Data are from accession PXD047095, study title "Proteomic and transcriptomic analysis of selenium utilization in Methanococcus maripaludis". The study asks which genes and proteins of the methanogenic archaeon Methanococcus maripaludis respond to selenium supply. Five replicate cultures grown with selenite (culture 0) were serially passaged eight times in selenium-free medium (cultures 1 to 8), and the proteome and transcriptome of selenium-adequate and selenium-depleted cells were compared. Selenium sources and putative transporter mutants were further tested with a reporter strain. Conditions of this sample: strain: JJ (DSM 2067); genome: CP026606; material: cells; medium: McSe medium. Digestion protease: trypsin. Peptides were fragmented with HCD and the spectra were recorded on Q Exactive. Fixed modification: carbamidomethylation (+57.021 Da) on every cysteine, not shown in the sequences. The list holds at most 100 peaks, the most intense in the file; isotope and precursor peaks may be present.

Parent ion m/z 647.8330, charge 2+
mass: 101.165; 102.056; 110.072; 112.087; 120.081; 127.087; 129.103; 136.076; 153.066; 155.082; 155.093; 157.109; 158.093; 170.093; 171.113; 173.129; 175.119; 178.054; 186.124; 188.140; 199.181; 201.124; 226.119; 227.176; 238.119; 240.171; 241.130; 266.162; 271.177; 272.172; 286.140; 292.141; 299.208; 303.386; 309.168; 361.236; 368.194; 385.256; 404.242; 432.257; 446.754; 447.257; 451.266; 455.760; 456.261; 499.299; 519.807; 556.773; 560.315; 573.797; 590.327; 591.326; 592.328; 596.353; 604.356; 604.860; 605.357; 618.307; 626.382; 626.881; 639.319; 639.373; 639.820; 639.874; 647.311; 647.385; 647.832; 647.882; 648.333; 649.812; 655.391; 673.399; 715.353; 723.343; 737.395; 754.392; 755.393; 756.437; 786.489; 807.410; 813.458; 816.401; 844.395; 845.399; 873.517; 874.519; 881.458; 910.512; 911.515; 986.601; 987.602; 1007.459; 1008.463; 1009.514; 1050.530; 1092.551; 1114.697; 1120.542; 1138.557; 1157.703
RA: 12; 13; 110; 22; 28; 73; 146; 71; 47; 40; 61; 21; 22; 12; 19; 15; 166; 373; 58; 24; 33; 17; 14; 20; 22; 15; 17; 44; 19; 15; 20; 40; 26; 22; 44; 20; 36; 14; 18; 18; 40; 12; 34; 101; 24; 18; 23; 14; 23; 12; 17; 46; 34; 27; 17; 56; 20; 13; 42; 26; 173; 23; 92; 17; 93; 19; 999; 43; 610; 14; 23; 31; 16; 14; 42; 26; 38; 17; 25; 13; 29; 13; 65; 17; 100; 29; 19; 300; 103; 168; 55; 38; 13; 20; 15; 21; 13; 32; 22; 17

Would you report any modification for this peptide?
Nope.

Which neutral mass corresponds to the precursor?
The calculation (m/z − 1.00728) × 2 returns 1293.651 Da.

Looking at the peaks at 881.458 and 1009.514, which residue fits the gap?
Difference 128.056, in line with glutamine (Q) (residue mass 128.059).

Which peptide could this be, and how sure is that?
REQGPFEYLR [99%]

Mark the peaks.
175.119 (y1 +R), 451.266 (y3 +YL), 881.458 (y7), 1009.514 (y8 +Q), 1138.557 (y9 +E), 715.353 (b6), 844.395 (b7 +E), 1007.459 (b8 +Y), 1120.542 (b9 +L), 157.109 (y1-H2O), 158.093 (y1-NH3), 271.177 (y2-NH3), 807.410 (y6-NH3), 816.401 (a7), 1092.551 (a9), 639.319 (parent-NH3^2), 647.832 (parent^2), 102.056 (E immonium), 112.087 (R-NH3 immonium), 120.081 (F immonium), 136.076 (Y immonium), 639.820 (parent-NH3^2 13C), 648.333 (parent^2 13C), 845.399 (b7 13C), 1008.463 (b8 13C)

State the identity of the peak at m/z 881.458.
The ion observed at m/z 881.458 is y7. It represents the last 7 residues (GPFEYLR), charge 1+.

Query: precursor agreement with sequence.
The theoretical value, m/z 647.8306, yields a relative error of +3.8 ppm.

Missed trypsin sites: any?
1, namely after R1.